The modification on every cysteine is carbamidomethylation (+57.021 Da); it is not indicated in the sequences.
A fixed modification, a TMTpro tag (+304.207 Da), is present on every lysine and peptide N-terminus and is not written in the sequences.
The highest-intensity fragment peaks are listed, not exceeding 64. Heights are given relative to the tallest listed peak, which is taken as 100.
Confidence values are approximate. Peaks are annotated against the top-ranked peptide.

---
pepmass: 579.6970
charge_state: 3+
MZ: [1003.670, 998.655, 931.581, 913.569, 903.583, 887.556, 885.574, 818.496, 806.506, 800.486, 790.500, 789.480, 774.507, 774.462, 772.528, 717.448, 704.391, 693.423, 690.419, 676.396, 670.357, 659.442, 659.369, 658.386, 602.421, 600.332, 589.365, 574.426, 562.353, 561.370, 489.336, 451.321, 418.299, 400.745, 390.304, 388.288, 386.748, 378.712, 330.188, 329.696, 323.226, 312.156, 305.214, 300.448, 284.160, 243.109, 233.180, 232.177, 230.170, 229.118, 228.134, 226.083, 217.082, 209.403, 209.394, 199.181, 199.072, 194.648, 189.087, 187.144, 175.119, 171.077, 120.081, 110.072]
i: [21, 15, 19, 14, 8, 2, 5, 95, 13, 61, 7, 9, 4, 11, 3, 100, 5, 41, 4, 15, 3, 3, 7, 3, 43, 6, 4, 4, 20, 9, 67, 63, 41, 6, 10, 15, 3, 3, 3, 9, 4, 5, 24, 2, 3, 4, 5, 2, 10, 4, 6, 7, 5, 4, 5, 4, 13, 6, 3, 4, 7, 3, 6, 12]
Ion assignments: y(1) 451.321; y(3) 693.423; y(4) 806.506; b(1) 418.299; b(2) 489.336; b(3) 602.421; b(4) 717.448; b(5) 818.496; b(6) 931.581; y(2)-H2O 561.370; y(2)-NH3 562.353; y(3)-NH3 676.396; y(4)-NH3 789.480; b(5)-H2O 800.486; b(6)-H2O 913.569; a(1) 390.304; a(3) 574.426; a(5) 790.500; a(6) 903.583; internal-DT-CO 189.087; internal-DT-H2O 199.072; internal-DT 217.082; internal-IN 228.134; internal-ID 229.118; internal-NQ 243.109; intact tag 305.214
First choice: IAIDTIINQK
Est. probability: 0.99
Molecular formula: C66[13C]14H139N15[15N]4O22
Precursor mass error: -0.1 ppm
Share of listed intensity explained: 76%
Bonds covered: 8 of 9
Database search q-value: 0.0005
Taxon: Homo sapiens
Neutral mass: 1736.069 Da
Specificity: one end was not made by the enzyme
Order not shown by the fragments: N8-Q9

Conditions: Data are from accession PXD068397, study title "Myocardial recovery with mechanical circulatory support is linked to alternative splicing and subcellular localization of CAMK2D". Species: Homo sapiens. Protease used: trypsin. For these measurements the instrument was Q Exactive HF-X. Peaks come from MaxQuant's processed lists, in which most multiply charged fragments are given as 1+.